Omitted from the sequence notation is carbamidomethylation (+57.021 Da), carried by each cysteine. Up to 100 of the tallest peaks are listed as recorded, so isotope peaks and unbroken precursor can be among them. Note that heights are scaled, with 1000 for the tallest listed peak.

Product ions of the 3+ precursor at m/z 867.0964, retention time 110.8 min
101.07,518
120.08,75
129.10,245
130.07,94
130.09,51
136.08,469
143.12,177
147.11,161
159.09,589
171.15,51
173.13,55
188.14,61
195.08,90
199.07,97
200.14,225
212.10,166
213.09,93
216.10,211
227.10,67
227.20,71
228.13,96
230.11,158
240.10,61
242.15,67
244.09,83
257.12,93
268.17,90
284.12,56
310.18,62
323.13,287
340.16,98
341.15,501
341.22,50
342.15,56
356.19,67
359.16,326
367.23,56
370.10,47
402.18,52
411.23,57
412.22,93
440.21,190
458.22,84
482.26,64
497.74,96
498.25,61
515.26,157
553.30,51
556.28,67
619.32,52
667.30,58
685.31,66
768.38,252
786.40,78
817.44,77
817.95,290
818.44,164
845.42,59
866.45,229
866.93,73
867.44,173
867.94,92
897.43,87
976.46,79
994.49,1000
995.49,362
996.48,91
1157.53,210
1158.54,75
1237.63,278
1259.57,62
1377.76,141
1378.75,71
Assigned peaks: 101.07 is immonium Q, 129.10 is y1-H2O, 130.09 is y1-NH3, 136.08 is immonium Y, 147.11 is y1, 159.09 is immonium W, 200.14 is int(QV-CO), 212.10 is int(TQ-H2O), 213.09 is b2-H2O, 216.10 is int(SGA), 227.10 is int(PE), 228.13 is int(QV), 230.11 is int(TQ), 242.15 is int(LQ), 257.12 is int(QQ), 284.12 is int(PEG), 310.18 is y2, 341.15 is b3-H2O, 341.22 is int(QVL), 342.15 is b3-H2O 13C, 356.19 is y6(2+), 359.16 is b3, 402.18 is int(SGAW), 411.23 is y3, 440.21 is b4-H2O, 458.22 is b4, 482.26 is y4, 497.74 is y9(2+), 498.25 is y9(2+) 13C, 553.30 is b5-H2O, 685.31 is y12-NH3(2+), 768.38 is y7, 786.40 is b8, 897.43 is y8, 976.46 is y9-H2O, 994.49 is y9, 995.49 is y9 13C, 1157.53 is y10, 1158.54 is y10 13C
Sequence: ETQVLSGAWLQQTYPEGTQATYK
Probability: 0.99
Lower-ranked matches: none
Modifications: none; Elemental formula: C116H175N29O39; Calculated mass: 2598.2602 Da; Share of listed intensity explained: 66%; Protein's organism: Canis lupus; Precursor neutral mass: 2598.267 Da

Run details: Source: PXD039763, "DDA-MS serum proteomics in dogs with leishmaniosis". The sample material stems from Canis lupus familiaris. Pooled serum digested with trypsin, optionally ProteoMiner-enriched or SCX-fractionated (100, 200, 400 mM NH4HCO3); iRT peptides added; nanoLC 120 min gradient, Q Exactive Plus DDA Top10. Sample conditions: material: serum; extract: SCX elution 100 mM NH4HCO3. The proteins underwent trypsin digestion.